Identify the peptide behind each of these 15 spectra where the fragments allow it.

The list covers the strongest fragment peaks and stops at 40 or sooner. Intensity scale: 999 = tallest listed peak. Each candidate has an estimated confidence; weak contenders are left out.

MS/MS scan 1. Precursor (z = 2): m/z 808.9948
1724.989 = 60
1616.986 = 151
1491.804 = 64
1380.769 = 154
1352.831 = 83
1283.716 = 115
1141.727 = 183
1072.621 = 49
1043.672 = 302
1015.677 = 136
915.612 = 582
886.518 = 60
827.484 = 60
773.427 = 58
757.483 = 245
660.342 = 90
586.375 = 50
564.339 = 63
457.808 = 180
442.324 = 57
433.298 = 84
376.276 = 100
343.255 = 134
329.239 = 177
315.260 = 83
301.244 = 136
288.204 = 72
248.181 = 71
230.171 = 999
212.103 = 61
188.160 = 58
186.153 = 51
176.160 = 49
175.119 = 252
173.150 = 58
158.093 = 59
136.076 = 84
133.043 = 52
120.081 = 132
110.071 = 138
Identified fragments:
230.171	whole tag
315.260	a1
343.255	b1
376.276	y1
433.298	y2
564.339	y3
827.484	b6
1616.986	p
Proposed peptide: (tmt)-LLDQGALLMGK(tmt)
Conf.: probable, 90%
Alternatives: n/a
Modifications: a TMT 6/10/11-plex tag on the N-terminus and a TMT 6/10/11-plex tag on K11 | Molecular formula: C67[13C]8H131N15[15N]2O19S | Error: +0.8 ppm | Explained intensity: 30% | Precursor neutral mass: 1615.975 Da

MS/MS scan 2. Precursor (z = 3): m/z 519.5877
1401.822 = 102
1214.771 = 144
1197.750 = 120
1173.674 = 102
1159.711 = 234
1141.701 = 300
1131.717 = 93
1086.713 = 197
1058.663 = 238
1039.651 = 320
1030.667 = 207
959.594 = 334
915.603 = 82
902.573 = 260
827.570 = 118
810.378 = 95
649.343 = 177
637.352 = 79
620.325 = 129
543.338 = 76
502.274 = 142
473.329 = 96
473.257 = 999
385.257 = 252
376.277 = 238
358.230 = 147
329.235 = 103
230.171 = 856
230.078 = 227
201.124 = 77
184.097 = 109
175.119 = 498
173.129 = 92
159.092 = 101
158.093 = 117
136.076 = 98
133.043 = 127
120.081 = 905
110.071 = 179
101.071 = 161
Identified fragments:
101.071	immonium Q
120.081	immonium F
133.043	immonium C(cam)
158.093	y1-17
175.119	y1
230.171	whole tag
358.230	b2
473.257	b3
502.274	y4
620.325	b4
649.343	y5
Proposed peptide: (tmt)-GADFQC(cam)FQQAR
Conf.: confident, 99%
Alternatives: n/a
Modifications: a TMT 6/10/11-plex tag on the N-terminus and carbamidomethylation on C6 | Molecular formula: C64[13C]4H102N19[15N]O20S | Error: +0.5 ppm | Explained intensity: 48% | Precursor neutral mass: 1555.741 Da

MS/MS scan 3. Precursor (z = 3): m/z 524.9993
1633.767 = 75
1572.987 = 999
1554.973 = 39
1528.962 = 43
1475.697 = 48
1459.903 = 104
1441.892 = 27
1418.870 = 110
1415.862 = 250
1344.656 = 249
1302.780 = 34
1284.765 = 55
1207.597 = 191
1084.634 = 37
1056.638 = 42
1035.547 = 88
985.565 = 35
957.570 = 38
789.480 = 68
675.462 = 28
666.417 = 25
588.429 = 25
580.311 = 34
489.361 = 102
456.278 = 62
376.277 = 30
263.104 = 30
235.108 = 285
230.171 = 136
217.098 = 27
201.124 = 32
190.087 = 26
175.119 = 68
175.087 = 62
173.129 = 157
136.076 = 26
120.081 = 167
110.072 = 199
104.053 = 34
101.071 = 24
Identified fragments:
230.171	whole tag
456.278	b2-17
489.361	y2
588.429	y3
666.417	b4-17
675.462	y4
957.570	a7
985.565	b7
1056.638	a8
1084.634	b8
1441.892	b9
1572.987	p
Proposed peptide: (tmt)-SRPLTNSVK(tmt)L
Conf.: probable, 90%
Alternatives: n/a
Modifications: a TMT 6/10/11-plex tag on the N-terminus and a TMT 6/10/11-plex tag on K9 | Molecular formula: C64[13C]8H127N17[15N]2O19 | Error: -0.3 ppm | Explained intensity: 38% | Precursor neutral mass: 1571.976 Da

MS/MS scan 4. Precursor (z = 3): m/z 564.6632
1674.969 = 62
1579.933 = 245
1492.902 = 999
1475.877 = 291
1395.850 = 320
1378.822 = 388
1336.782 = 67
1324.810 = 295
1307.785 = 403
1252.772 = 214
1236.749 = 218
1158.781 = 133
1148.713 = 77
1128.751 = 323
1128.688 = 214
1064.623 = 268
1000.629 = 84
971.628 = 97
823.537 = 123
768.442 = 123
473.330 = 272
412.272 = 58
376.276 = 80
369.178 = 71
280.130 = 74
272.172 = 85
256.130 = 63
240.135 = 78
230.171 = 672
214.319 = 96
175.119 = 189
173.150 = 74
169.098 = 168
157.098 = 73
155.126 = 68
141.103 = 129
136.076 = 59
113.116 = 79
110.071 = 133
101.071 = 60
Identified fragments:
230.171	whole tag
280.130	b3-18
369.178	b4
376.276	y1
412.272	y5^2+
473.330	y2
823.537	y5
1148.713	y8-17
1252.772	y9
Proposed peptide: (ac)-ASPAASSVRPPRPK(tmt)
Conf.: probable, 90%
Alternatives: n/a
Modifications: acetylation on the N-terminus and a TMT 6/10/11-plex tag on K14 | Molecular formula: C71[13C]4H127N22[15N]O21 | Error: -0.2 ppm | Explained intensity: 22% | Precursor neutral mass: 1690.968 Da

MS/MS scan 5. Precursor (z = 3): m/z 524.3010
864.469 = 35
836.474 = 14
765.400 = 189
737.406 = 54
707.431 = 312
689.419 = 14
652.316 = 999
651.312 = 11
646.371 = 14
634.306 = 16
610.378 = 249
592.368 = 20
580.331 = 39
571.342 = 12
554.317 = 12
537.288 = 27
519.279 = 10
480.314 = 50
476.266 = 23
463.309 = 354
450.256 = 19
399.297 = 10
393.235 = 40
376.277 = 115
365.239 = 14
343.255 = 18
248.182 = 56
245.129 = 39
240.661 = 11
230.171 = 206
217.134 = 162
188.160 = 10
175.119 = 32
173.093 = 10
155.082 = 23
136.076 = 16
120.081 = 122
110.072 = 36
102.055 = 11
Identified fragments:
120.081	immonium F
136.076	immonium Y
217.134	int(PF-28)
230.171	whole tag
245.129	int(PF)
365.239	a1
376.277	y1
393.235	b1
450.256	b2
463.309	y2
519.279	b3-18
537.288	b3
592.368	y3-18
610.378	y3
634.306	b4-18
652.316	b4
689.419	y4-18
707.431	y4
737.406	a5
765.400	b5
836.474	a6
864.469	b6
Proposed peptide: (tmt)-YGSDIVPFSK(tmt)
Conf.: confident, 99%
Alternatives: n/a
Modifications: a TMT 6/10/11-plex tag on the N-terminus and a TMT 6/10/11-plex tag on K10 | Molecular formula: C68[13C]8H117N13[15N]2O20 | Error: +0.2 ppm | Explained intensity: 89% | Precursor neutral mass: 1569.881 Da

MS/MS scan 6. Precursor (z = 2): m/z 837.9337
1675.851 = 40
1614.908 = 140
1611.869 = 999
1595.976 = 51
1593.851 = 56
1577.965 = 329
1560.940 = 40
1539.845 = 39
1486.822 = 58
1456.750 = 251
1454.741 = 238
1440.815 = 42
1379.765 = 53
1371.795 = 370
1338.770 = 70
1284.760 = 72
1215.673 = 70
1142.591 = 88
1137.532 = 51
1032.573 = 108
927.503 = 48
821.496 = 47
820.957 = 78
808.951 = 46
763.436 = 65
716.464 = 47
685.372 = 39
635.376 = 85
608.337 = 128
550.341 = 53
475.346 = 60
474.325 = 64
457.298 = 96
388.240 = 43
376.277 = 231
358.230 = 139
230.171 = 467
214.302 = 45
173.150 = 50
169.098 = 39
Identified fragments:
230.171	whole tag
376.277	y1
475.346	y2
635.376	y3
685.372	b4-64
763.436	y4
Proposed peptide: (ac)-M(ox)DSK(tmt)YQC(cam)VK(tmt)
Conf.: probable, 90%
Alternatives: n/a
Modifications: acetylation on the N-terminus, oxidation on M1, a TMT 6/10/11-plex tag on K4, carbamidomethylation on C7 and a TMT 6/10/11-plex tag on K9 | Molecular formula: C66[13C]8H121N15[15N]2O22S2 | Error: +0.4 ppm | Explained intensity: 19% | Precursor neutral mass: 1673.853 Da

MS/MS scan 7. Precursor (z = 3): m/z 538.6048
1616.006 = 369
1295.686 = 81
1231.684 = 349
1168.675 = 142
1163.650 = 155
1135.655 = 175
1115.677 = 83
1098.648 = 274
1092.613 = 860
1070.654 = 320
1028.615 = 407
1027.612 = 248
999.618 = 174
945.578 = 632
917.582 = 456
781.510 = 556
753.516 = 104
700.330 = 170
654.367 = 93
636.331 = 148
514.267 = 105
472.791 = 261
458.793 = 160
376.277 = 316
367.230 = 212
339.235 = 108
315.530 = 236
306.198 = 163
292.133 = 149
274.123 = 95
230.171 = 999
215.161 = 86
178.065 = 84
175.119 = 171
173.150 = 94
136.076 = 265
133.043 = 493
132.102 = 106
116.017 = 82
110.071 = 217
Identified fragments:
110.071	immonium H
136.076	immonium Y
230.171	whole tag
339.235	a1
367.230	b1
376.277	y1
514.267	b2
636.331	b4-64
654.367	y3
700.330	b4
Proposed peptide: (tmt)-HM(ox)ADYPDYK(tmt)
Conf.: probable, 90%
Alternatives: n/a
Modifications: a TMT 6/10/11-plex tag on the N-terminus, oxidation on M2 and a TMT 6/10/11-plex tag on K9 | Molecular formula: C67[13C]8H110N14[15N]2O21S | Error: -2.2 ppm | Explained intensity: 26% | Precursor neutral mass: 1612.793 Da

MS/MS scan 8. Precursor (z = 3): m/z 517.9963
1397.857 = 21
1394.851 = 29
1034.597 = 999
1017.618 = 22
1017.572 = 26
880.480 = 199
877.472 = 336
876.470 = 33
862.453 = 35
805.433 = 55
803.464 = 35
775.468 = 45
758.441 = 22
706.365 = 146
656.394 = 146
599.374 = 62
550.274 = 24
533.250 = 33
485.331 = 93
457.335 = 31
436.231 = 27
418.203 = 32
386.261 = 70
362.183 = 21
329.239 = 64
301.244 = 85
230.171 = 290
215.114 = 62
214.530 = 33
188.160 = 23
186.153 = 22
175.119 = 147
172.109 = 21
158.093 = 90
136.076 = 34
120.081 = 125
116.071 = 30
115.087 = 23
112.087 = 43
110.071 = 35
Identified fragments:
110.071	immonium H
112.087	immonium R-17
158.093	y1-17
175.119	y1
230.171	whole tag
Proposed peptide: (tmt)-IQEVLK(tmt)HAR
Conf.: possible, 60%
Alternatives: n/a
Precursor neutral mass: 1550.967 Da

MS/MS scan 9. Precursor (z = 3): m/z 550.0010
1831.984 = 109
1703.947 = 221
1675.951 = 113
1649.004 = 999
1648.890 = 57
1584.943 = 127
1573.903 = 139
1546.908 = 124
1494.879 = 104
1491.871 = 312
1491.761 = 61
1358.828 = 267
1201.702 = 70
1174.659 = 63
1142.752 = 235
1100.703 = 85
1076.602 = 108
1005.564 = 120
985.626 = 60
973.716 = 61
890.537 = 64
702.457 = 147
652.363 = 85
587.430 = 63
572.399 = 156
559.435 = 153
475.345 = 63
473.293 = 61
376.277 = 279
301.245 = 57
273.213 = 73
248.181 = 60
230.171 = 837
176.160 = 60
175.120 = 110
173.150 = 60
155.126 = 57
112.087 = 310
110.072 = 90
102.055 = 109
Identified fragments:
102.055	immonium E
230.171	whole tag
376.277	y1
475.345	y2
559.435	a1
572.399	y3
587.430	b1
702.457	b2
1005.564	b5
1076.602	b6
Proposed peptide: (tmt)-K(tmt)DSESAPVK(tmt)
Conf.: confident, 99%
Alternatives: n/a
Modifications: a TMT 6/10/11-plex tag on the N-terminus, a TMT 6/10/11-plex tag on K1 and a TMT 6/10/11-plex tag on K9 | Molecular formula: C64[13C]12H129N14[15N]3O22 | Error: -0.0 ppm | Explained intensity: 32% | Precursor neutral mass: 1646.981 Da

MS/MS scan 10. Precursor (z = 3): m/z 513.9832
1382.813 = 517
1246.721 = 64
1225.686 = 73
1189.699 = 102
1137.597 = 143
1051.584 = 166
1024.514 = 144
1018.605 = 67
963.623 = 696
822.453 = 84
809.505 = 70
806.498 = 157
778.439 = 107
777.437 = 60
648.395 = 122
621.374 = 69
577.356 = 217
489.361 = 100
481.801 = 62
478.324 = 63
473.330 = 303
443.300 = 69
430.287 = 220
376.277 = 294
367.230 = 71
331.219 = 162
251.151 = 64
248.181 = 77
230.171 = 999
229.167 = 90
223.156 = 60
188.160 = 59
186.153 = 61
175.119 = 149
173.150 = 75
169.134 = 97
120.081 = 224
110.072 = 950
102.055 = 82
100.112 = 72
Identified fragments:
102.055	immonium E
230.171	whole tag
331.219	a1
376.277	y1
489.361	y2
1051.584	b5
Proposed peptide: (tmt)-EGK(tmt)YDLK(tmt)
Conf.: probable, 85%
Alternatives: n/a
Modifications: a TMT 6/10/11-plex tag on the N-terminus, a TMT 6/10/11-plex tag on K3 and a TMT 6/10/11-plex tag on K7 | Molecular formula: C62[13C]12H121N12[15N]3O19 | Error: +0.1 ppm | Explained intensity: 25% | Precursor neutral mass: 1538.928 Da

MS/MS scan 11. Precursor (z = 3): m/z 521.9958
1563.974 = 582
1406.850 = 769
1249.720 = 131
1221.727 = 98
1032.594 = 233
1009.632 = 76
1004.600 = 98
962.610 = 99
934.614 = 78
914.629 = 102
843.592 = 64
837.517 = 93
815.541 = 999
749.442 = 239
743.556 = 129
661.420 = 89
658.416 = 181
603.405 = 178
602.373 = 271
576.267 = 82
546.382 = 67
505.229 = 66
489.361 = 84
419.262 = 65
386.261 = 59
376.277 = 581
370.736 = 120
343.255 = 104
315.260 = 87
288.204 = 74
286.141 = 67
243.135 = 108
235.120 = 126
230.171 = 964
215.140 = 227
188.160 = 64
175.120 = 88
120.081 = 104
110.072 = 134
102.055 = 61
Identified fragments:
102.055	immonium E
120.081	immonium F
230.171	whole tag
315.260	a1
343.255	b1
376.277	y1
602.373	y3
749.442	y4
815.541	b3
934.614	a4
962.610	b4
1221.727	y6
1563.974	p
Proposed peptide: (tmt)-IK(tmt)DFPEK(tmt)
Conf.: probable, 95%
Alternatives: n/a
Modifications: a TMT 6/10/11-plex tag on the N-terminus, a TMT 6/10/11-plex tag on K2 and a TMT 6/10/11-plex tag on K7 | Molecular formula: C65[13C]12H125N12[15N]3O18 | Error: +1.0 ppm | Explained intensity: 54% | Precursor neutral mass: 1562.966 Da

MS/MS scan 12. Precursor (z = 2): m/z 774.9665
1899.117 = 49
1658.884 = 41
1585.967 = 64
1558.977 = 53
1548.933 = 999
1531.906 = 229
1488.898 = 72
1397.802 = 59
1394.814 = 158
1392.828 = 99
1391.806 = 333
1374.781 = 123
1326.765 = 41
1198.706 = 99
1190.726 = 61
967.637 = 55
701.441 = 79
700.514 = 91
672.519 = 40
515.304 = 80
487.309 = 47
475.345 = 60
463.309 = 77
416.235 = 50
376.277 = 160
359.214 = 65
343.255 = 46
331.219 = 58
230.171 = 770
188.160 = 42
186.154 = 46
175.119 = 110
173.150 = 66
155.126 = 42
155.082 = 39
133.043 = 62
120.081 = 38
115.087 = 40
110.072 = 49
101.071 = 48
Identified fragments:
101.071	immonium Q
120.081	immonium F
175.119	y1
230.171	whole tag
331.219	a1
359.214	b1
416.235	b2
487.309	a3
515.304	b3
1190.726	y8
1548.933	p
Proposed peptide: (tmt)-EGVIQNFK(tmt)R
Conf.: probable, 90%
Alternatives: n/a
Modifications: a TMT 6/10/11-plex tag on the N-terminus and a TMT 6/10/11-plex tag on K8 | Molecular formula: C64[13C]8H119N17[15N]2O18 | Error: -0.3 ppm | Explained intensity: 49% | Precursor neutral mass: 1547.918 Da

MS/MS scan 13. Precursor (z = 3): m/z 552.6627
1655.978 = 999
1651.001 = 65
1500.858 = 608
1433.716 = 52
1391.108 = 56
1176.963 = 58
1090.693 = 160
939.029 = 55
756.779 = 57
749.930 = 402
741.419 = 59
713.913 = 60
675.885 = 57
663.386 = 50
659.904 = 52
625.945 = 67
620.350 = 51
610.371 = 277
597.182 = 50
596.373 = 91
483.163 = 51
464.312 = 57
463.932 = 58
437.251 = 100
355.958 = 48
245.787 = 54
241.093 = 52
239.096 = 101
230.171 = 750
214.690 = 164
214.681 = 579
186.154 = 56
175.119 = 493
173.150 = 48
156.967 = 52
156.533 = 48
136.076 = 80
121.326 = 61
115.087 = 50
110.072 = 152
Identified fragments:
136.076	immonium Y
175.119	y1
230.171	whole tag
437.251	y3
610.371	b7^2+
620.350	b4
659.904	b8^2+
663.386	y9^2+
1090.693	b6
1655.978	p
Proposed peptide: (tmt)-TTSTLK(tmt)EVYR
Conf.: confident, 99%
Alternatives: n/a
Modifications: a TMT 6/10/11-plex tag on the N-terminus and a TMT 6/10/11-plex tag on K6 | Molecular formula: C68[13C]8H128N16[15N]2O22 | Error: +0.2 ppm | Explained intensity: 47% | Precursor neutral mass: 1654.966 Da

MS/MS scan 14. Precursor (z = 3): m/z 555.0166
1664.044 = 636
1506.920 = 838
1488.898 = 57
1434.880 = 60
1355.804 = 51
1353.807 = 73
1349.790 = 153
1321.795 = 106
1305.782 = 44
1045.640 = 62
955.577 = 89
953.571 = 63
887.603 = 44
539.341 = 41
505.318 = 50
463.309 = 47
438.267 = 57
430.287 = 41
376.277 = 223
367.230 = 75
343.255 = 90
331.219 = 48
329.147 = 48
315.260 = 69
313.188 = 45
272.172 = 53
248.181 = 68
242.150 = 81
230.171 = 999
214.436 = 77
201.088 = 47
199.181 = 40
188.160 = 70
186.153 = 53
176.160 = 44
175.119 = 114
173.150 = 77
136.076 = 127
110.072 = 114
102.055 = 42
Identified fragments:
102.055	immonium E
230.171	whole tag
315.260	a1
343.255	b1
376.277	y1
430.287	b2
505.318	y2
1045.640	b6
Proposed peptide: (tmt)-LSGSK(tmt)NLEK(tmt)
Conf.: probable, 90%
Alternatives: n/a
Modifications: a TMT 6/10/11-plex tag on the N-terminus, a TMT 6/10/11-plex tag on K5 and a TMT 6/10/11-plex tag on K9 | Molecular formula: C65[13C]12H134N15[15N]3O21 | Error: -0.3 ppm | Explained intensity: 31% | Precursor neutral mass: 1662.028 Da

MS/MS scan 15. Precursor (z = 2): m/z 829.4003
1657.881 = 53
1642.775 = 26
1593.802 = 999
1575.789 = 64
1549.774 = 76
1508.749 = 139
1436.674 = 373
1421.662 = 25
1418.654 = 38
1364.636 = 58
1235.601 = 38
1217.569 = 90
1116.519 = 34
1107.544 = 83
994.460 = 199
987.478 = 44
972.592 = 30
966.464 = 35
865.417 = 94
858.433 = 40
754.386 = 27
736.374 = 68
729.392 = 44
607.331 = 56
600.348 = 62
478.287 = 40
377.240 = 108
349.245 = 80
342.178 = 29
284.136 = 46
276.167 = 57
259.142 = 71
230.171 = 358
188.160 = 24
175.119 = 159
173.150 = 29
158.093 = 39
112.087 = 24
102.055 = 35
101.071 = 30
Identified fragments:
101.071	immonium Q
102.055	immonium E
112.087	immonium R-17
158.093	y1-17
175.119	y1
230.171	whole tag
259.142	y2-17
276.167	y2
349.245	a1
377.240	b1
478.287	b2
600.348	y5-64
607.331	b3
729.392	y6-64
736.374	b4
858.433	y7-64
865.417	b5
966.464	a6
987.478	y8-64
994.460	b6
1107.544	b7
1116.519	y9-64
1217.569	y10-64
1235.601	b8
1364.636	b9-18
Proposed peptide: (tmt)-FTEEEELQM(ox)TR
Conf.: confident, 99%
Alternatives: n/a
Modifications: a TMT 6/10/11-plex tag on the N-terminus and oxidation on M9 | Molecular formula: C67[13C]4H113N16[15N]O26S | Error: -0.4 ppm | Explained intensity: 50% | Precursor neutral mass: 1656.786 Da

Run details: The sample under study is from Homo sapiens. Peptides were produced with trypsin as the protease. These spectra were measured on Q Exactive HF-X. These are deconvoluted peaks, so an ion of higher charge, the precursor included, can appear at its 1+ m/z.